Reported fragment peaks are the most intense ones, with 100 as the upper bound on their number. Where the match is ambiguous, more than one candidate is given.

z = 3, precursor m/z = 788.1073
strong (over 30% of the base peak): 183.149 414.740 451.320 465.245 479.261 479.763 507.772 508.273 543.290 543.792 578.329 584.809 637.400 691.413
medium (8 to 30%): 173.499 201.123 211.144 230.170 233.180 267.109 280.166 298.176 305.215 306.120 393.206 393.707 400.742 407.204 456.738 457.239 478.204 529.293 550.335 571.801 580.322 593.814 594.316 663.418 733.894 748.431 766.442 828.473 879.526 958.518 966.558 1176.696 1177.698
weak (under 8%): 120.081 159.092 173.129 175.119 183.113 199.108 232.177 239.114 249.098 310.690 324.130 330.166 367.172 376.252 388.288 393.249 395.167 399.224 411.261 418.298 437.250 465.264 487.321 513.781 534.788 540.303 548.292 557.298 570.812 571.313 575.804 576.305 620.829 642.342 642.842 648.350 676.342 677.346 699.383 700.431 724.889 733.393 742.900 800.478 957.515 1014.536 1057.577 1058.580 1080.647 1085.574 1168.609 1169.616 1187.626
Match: [TMTpro]-C[Carbamidomethyl]LIHEGATPISLEWK[TMTpro]
Est. probability: 99%
Mods: a TMTpro tag on the N-terminus, carbamidomethylation on C1 and a TMTpro tag on K15; Error: -0.5 ppm; Matched intensity: 78%; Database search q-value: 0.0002; Measured neutral mass: 2361.300 Da; Order taken from the database: none
Fragment matches: 691.413: b3, 451.320: y1, 508.273: b6++ 13C, 578.329: b2, 507.772: b6++, 637.400: y2, 414.740: b4++, 584.809: b8-H2O++, 543.792: b7++ 13C, 543.290: b7++, 479.763: b5++ 13C, 479.261: b5++, 465.245: b1, 183.149: PI-CO internal, 766.442: y3, 966.558: y5, 594.316: b8++ 13C, 305.215: tag ion, 663.418: a3, 593.814: b8++, 267.109: HE internal, 298.176: PIS internal, 550.335: a2, 828.473: b4, 879.526: y4, 280.166: PIS-H2O internal, 306.120: HEG-H2O internal, 1176.696: y7, 211.144: PI internal, 201.123: IS internal, 748.431: y3-H2O, 173.129: IS-CO internal, 324.130: HEG internal, 1014.536: b6, 957.515: b5, 642.842: b9++ 13C, 249.098: HE-H2O internal, 395.167: HEGA internal, 800.478: a4, 1169.616: b8-H2O 13C, 1168.609: b8-H2O, 1085.574: b7, 159.092: W immonium, 437.250: a1, 642.342: b9++, 239.114: HE-CO internal, 540.303: PISLE internal, 330.166: SLE internal, 199.108: TP internal, 733.393: b11-H2O++, 1058.580: a7 13C, 1057.577: a7, 183.113: IS-H2O internal, 399.224: TPIS internal, 310.690: y2-NH3++, 411.261: PISL internal

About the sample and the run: Organism: Rattus norvegicus. Recorded for this sample: material: whole brain. The proteins had been digested by trypsin. Acquisition: HCD on Orbitrap Fusion.